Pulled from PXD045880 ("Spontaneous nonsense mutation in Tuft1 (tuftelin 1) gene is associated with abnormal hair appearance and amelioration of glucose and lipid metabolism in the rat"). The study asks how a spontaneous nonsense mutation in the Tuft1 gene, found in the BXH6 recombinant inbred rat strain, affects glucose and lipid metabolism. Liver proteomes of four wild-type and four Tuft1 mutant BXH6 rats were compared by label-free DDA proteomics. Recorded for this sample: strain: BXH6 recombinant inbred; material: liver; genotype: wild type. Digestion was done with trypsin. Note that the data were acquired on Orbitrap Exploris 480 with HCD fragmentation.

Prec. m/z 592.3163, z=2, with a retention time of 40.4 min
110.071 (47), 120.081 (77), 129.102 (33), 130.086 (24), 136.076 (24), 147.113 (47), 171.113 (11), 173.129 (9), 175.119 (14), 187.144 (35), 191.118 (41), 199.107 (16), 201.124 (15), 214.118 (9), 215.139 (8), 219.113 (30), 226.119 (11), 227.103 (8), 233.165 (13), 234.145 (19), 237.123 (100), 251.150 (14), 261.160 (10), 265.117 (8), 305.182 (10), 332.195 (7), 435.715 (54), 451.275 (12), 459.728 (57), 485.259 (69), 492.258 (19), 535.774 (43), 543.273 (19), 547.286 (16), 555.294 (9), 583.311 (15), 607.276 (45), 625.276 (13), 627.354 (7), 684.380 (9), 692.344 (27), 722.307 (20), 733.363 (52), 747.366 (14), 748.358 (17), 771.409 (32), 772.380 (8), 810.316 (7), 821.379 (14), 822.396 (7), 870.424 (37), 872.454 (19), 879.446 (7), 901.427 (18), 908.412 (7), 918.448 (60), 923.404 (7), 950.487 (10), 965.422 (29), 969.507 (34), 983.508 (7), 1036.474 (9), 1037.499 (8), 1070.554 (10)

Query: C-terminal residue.
Lysine, i.e. K.

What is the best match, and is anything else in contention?
ISLHWNQASK, 99%

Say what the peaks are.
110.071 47 imm H
120.081 77 unassigned
129.102 33 y1-H2O
130.086 24 y1-NH3
136.076 24 unassigned
147.113 47 y1
171.113 11 unassigned
173.129 9 a2
175.119 14 unassigned
187.144 35 unassigned
191.118 41 unassigned
199.107 16 unassigned
201.124 15 b2
214.118 9 unassigned
215.139 8 unassigned
219.113 30 unassigned
226.119 11 unassigned
227.103 8 unassigned
233.165 13 unassigned
234.145 19 y2
237.123 100 unassigned
251.150 14 unassigned
261.160 10 unassigned
265.117 8 unassigned
305.182 10 y3
332.195 7 unassigned
435.715 54 y7²⁺
451.275 12 unassigned
459.728 57 unassigned
485.259 69 unassigned
492.258 19 y8²⁺
535.774 43 y9²⁺
543.273 19 unassigned
547.286 16 y5
555.294 9 unassigned
583.311 15 p-H2O²⁺
607.276 45 unassigned
625.276 13 unassigned
627.354 7 unassigned
684.380 9 unassigned
692.344 27 unassigned
722.307 20 unassigned
733.363 52 y6
747.366 14 unassigned
748.358 17 unassigned
771.409 32 unassigned
772.380 8 unassigned
810.316 7 unassigned
821.379 14 unassigned
822.396 7 unassigned
870.424 37 y7
872.454 19 unassigned
879.446 7 b7
901.427 18 unassigned
908.412 7 unassigned
918.448 60 unassigned
923.404 7 unassigned
950.487 10 b8
965.422 29 unassigned
969.507 34 unassigned
983.508 7 y8
1036.474 9 unassigned
1037.499 8 unassigned
1070.554 10 unassigned
Another precursor seems to contribute: TLPTSGPQNLR (2+, m/z 592.33): y1 175.119; b2 215.139; y5 627.354; y6 684.380; y7 771.409; y8 872.454; y9 969.507